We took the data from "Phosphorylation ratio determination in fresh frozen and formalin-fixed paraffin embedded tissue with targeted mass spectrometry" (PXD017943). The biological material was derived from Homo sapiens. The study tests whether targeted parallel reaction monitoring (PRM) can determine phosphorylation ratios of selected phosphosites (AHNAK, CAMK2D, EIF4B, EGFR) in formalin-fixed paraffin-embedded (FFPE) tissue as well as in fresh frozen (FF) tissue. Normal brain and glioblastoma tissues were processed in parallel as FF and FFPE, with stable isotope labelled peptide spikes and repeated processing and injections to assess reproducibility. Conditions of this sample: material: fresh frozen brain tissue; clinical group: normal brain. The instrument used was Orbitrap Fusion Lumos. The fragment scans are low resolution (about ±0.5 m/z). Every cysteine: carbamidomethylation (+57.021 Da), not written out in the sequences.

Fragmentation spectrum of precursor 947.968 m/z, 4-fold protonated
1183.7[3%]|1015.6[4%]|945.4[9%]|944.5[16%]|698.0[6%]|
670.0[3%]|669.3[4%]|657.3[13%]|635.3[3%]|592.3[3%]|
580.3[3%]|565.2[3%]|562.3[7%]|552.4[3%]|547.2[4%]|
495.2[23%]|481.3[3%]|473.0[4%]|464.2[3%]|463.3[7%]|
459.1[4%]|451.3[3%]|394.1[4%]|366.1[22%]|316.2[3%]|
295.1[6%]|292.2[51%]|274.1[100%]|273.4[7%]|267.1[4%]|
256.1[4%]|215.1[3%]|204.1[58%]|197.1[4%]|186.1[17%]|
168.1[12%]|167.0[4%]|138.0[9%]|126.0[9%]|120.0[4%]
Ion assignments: no assignments
Call: unidentified
Neutral mass: 3787.843 Da